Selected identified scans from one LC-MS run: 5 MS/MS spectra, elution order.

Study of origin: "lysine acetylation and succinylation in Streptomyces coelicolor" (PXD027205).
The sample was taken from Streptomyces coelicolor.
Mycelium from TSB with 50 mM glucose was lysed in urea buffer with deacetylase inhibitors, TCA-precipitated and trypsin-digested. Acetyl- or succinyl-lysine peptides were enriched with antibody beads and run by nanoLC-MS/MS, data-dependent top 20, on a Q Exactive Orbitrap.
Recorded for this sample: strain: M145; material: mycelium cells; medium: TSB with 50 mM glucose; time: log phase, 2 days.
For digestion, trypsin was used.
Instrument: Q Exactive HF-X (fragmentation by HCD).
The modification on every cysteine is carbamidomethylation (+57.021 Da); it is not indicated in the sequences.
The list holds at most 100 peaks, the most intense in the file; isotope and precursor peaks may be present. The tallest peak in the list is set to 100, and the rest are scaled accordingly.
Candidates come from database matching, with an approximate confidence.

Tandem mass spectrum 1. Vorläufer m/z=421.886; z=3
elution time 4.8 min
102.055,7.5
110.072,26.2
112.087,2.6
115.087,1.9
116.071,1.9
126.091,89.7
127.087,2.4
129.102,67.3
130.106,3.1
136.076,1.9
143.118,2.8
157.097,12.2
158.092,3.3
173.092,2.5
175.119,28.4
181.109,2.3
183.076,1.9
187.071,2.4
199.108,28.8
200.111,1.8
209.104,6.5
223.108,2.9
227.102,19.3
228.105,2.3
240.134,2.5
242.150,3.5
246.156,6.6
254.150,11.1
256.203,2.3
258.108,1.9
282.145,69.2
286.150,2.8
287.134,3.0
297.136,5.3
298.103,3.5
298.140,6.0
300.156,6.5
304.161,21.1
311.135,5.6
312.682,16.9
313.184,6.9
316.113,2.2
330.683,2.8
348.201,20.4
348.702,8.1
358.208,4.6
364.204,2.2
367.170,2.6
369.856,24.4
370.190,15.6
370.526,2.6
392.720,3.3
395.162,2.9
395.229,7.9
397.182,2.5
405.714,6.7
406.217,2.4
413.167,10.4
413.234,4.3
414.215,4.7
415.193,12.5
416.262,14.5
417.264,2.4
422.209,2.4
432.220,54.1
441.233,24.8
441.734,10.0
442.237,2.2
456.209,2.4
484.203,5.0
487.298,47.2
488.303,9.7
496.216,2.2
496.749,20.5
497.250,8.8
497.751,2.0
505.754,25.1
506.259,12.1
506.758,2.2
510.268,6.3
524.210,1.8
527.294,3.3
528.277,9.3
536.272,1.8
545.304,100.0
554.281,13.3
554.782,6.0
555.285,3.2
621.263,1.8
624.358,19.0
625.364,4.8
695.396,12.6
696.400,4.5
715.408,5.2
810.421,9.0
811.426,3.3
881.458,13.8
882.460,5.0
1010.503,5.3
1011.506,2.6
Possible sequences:
#1 GVPEADAHAK(ac)AR | 99%
Modified residues: acetylation on K10; Calculated monoisotopic mass: 1262.6367 Da; Source protein: Acetyltransferase (SCO1545, Q8CK25); Position in protein: 156-167; Precursor neutral mass: 1262.636 Da
Identified fragments:
102.055	imm(E)
110.072	imm(H)
112.087	imm(R-17)
126.091	imm(K(ac)-17)
129.102	a2
130.106	a2 iso1
143.118	imm(K(ac))
157.097	b2
158.092	y1-17
175.119	y1
181.109	int. AH-28
187.071	int. AD
199.108	int. PE-28
200.111	int. PE-28 iso1
209.104	int. AH
227.102	int. PE
228.105	int. PE iso1
242.150	int. AK(ac)
246.156	y2
254.150	b3
258.108	int. ADA
298.103	int. EAD-18
298.140	int. PEA
312.682	y5^2
313.184	y5^2 iso1
316.113	int. EAD
348.201	y6^2
348.702	y6^2 iso1
369.856	y10^3
370.190	y10^3 iso1
370.526	y10^3 iso2
405.714	y7^2
406.217	y7^2 iso1
413.167	int. PEAD
416.262	y3
417.264	y3 iso1
441.233	y8^2
441.734	y8^2 iso1
442.237	y8^2 iso2
484.203	int. PEADA
487.298	y4
488.303	y4 iso1
496.749	y9-18^2
497.250	y9-18^2 iso1
497.751	y9-18^2 iso2
505.754	y9^2
506.259	y9^2 iso1
506.758	y9^2 iso2
554.281	y10^2
554.782	y10^2 iso1
555.285	y10^2 iso2
621.263	int. PEADAH
624.358	y5
625.364	y5 iso1
695.396	y6
696.400	y6 iso1
810.421	y7
811.426	y7 iso1
881.458	y8
882.460	y8 iso1
1010.503	y9
1011.506	y9 iso1

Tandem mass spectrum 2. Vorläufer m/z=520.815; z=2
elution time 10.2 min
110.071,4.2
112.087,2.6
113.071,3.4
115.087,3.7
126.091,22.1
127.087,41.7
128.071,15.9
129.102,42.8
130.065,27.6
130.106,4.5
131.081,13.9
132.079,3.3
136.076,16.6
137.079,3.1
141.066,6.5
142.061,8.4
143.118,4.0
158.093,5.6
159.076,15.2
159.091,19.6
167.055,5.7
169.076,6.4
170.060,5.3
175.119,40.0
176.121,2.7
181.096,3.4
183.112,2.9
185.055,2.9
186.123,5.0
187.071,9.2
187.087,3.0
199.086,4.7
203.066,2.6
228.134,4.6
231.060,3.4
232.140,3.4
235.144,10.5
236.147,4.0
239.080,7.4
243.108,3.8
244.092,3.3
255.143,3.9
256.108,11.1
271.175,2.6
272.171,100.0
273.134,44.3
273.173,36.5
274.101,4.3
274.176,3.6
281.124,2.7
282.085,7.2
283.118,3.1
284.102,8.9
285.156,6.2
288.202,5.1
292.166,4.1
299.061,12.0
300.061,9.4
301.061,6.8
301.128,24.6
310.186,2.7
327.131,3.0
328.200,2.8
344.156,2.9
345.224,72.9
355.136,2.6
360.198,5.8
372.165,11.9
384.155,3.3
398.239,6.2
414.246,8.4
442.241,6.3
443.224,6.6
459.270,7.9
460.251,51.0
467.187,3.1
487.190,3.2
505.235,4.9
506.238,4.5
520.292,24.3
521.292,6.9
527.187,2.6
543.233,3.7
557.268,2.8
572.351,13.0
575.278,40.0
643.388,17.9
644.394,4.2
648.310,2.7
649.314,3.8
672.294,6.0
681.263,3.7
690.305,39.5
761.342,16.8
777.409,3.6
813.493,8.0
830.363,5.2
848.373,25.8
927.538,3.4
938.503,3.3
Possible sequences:
#1 INK(ac)ALVQGR | 90%
Modified residues: acetylation on K3; Calculated monoisotopic mass: 1039.6138 Da; Source protein: Glucose-6-phosphate dehydrogenase assembly protein OpcA (SCO6660, O88016); Position in protein: 13-21; Precursor neutral mass: 1039.615 Da
Identified fragments:
112.087	imm(R-17)
126.091	imm(K(ac)-17)
143.118	imm(K(ac))
158.093	y1-17
175.119	y1
176.121	y1 iso1
228.134	b2
232.140	y2
235.144	b4^2
360.198	y3
398.239	b3
442.241	y4-17
459.270	y4
572.351	y5
643.388	y6
644.394	y6 iso1
813.493	y7
927.538	y8

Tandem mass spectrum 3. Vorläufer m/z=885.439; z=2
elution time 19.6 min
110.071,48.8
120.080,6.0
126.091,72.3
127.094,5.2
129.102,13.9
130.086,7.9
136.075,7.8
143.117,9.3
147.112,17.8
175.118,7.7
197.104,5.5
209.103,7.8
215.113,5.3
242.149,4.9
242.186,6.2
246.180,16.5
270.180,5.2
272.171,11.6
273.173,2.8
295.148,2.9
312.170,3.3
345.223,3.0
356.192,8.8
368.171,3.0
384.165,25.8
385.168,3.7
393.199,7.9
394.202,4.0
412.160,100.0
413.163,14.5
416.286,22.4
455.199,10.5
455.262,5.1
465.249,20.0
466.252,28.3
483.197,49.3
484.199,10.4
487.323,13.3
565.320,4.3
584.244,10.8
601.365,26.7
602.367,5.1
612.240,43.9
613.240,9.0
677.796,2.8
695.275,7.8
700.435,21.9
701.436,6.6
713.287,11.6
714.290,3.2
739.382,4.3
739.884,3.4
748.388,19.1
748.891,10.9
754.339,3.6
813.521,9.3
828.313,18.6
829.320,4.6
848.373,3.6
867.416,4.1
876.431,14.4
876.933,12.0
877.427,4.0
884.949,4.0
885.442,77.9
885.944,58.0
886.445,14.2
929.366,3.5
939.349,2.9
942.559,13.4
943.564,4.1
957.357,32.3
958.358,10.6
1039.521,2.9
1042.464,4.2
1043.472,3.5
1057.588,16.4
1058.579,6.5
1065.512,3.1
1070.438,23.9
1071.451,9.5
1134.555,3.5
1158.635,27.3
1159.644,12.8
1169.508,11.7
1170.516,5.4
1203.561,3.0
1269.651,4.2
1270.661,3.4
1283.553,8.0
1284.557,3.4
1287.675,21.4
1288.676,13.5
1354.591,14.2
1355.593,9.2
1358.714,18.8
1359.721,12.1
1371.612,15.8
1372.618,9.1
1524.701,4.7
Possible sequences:
#1 (pyro)-QYHAETDEIVNAK(ac)VK | 99%
Modified residues: cyclisation to pyroglutamate on the N-terminus and acetylation on K13; Calculated monoisotopic mass: 1768.8632 Da; Source protein: Triosephosphate isomerase (tpiA, Q9Z520); Position in protein: 106-120; Precursor neutral mass: 1768.863 Da
Identified fragments:
110.071	imm(H)
126.091	imm(K(ac)-17)
127.094	imm(K(ac)-17) iso1
129.102	y1-18
130.086	y1-17
136.075	imm(Y)
143.117	imm(K(ac))
147.112	y1
209.103	int. HA
242.149	int. AK(ac)
242.186	int. K(ac)V-28
246.180	y2
270.180	int. K(ac)V
356.192	int. NAK(ac)
384.165	a3
385.168	a3 iso1
412.160	b3
413.163	b3 iso1
416.286	y3
455.199	a4
455.262	int. VNAK(ac)
483.197	b4
484.199	b4 iso1
487.323	y4
584.244	a5
601.365	y5
602.367	y5 iso1
612.240	b5
613.240	b5 iso1
677.796	b12^2
695.275	b6-18
700.435	y6
701.436	y6 iso1
713.287	b6
714.290	b6 iso1
739.382	y13-18^2
739.884	y13-18^2 iso1
748.388	y13^2
748.891	y13^2 iso1
754.339	b13-17^2
813.521	y7
828.313	b7
829.320	b7 iso1
876.431	precursor-18^2
876.933	precursor-18^2 iso1
877.427	precursor-18^2 iso2
885.442	precursor^2
885.944	precursor^2 iso1
886.445	precursor^2 iso2
929.366	a8
939.349	b8-18
942.559	y8
943.564	y8 iso1
957.357	b8
958.358	b8 iso1
1057.588	y9
1070.438	b9
1158.635	y10
1159.644	y10 iso1
1169.508	b10
1170.516	b10 iso1
1283.553	b11
1284.557	b11 iso1
1287.675	y11
1288.676	y11 iso1
1354.591	b12
1355.593	b12 iso1
1358.714	y12
1359.721	y12 iso1
1524.701	b13

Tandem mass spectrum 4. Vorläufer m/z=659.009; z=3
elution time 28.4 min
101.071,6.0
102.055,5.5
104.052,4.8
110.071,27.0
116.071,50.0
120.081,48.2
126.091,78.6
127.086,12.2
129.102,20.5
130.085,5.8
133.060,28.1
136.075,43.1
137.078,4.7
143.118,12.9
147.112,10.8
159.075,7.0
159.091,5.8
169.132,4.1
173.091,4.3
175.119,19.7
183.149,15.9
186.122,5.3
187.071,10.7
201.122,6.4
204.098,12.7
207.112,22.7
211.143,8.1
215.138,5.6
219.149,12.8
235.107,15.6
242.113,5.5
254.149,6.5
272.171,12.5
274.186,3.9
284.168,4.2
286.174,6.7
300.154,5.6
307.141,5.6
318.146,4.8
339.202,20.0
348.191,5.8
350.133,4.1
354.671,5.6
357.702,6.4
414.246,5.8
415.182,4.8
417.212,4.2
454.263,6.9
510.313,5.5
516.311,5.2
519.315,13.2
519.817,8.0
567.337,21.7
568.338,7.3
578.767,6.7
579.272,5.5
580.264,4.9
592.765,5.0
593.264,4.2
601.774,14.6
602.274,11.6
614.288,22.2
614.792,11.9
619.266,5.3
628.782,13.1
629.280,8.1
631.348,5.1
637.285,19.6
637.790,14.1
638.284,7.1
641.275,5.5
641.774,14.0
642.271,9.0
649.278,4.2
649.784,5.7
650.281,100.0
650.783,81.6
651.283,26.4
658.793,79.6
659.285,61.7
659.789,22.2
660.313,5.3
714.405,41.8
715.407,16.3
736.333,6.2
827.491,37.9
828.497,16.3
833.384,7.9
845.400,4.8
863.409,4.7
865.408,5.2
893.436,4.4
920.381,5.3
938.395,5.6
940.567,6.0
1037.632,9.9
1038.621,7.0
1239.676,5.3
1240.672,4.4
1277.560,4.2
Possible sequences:
#1 ATM(ox)M(ox)K(ac)VSDPIIFGHVVR | 99%
Modified residues: oxidation on M3, oxidation on M4 and acetylation on K5; Calculated monoisotopic mass: 1974.0067 Da; Source protein: Isocitrate dehydrogenase [NADP] (idh, Q9KZF3); Position in protein: 256-272; Precursor neutral mass: 1974.005 Da
Identified fragments:
104.052	imm(M)
110.071	imm(H)
120.081	imm(F)
126.091	imm(K(ac)-17)
143.118	imm(K(ac))
173.091	b2
175.119	y1
274.186	y2
284.168	y5^2
357.702	y6^2
414.246	y7^2
510.313	y4
519.315	y9^2
519.817	y9^2 iso1
567.337	y5
568.338	y5 iso1
619.266	b5-18
714.405	y6
715.407	y6 iso1
736.333	b6
827.491	y7
828.497	y7 iso1
893.436	y15-17^2
920.381	b8-18
938.395	b8
940.567	y8
1037.632	y9
1239.676	y11
1240.672	y11 iso1

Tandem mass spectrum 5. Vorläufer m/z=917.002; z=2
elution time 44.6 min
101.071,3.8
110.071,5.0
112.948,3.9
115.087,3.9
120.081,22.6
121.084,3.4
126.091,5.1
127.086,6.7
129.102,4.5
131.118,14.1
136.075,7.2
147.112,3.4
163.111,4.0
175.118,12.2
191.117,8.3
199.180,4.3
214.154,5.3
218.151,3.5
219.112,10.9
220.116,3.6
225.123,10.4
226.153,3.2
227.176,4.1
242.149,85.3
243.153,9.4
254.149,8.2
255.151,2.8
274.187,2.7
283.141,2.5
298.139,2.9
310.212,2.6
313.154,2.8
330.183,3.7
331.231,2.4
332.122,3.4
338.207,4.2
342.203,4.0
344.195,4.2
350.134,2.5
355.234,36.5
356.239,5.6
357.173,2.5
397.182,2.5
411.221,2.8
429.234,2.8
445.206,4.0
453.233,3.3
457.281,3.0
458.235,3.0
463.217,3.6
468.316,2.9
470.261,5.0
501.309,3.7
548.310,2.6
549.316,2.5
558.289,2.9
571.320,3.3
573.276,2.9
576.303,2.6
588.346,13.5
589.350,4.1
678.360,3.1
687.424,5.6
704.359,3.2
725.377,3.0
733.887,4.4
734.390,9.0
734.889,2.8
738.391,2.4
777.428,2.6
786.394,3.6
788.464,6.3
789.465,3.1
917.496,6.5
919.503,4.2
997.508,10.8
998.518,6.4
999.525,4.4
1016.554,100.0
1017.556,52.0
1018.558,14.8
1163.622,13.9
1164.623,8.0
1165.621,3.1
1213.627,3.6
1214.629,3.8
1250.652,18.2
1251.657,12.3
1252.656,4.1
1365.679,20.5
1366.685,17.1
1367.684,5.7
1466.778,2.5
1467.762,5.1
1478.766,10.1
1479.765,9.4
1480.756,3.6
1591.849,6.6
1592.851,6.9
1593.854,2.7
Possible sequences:
#1 LQLLDSFPMTVSGK(ac)VR | 99%
Modified residues: acetylation on K14; Calculated monoisotopic mass: 1831.9866 Da; Source protein: Long-chain-fatty-acid-CoA ligase (SCO6196, Q9Z5A6); Position in protein: 514-529; Precursor neutral mass: 1831.989 Da
Identified fragments:
101.071	imm(Q)
120.081	imm(F)
121.084	imm(F) iso1
126.091	imm(K(ac)-17)
175.118	y1
199.180	int. LL-28
214.154	a2
225.123	b2-17
227.176	int. LL
242.149	b2
243.153	b2 iso1
274.187	y2
332.122	int. DSF-18
338.207	b3-17
342.203	int. LLD
350.134	int. DSF
355.234	b3
356.239	b3 iso1
429.234	int. LLDS
463.217	int. LDSF
468.316	b4
470.261	int. QLLD
501.309	y4
571.320	y5-17
588.346	y5
589.350	y5 iso1
788.464	y7
789.465	y7 iso1
919.503	y8
1016.554	y9
1017.556	y9 iso1
1018.558	y9 iso2
1163.622	y10
1164.623	y10 iso1
1165.621	y10 iso2
1250.652	y11
1251.657	y11 iso1
1252.656	y11 iso2
1365.679	y12
1366.685	y12 iso1
1367.684	y12 iso2
1478.766	y13
1479.765	y13 iso1
1480.756	y13 iso2
1591.849	y14
1592.851	y14 iso1
1593.854	y14 iso2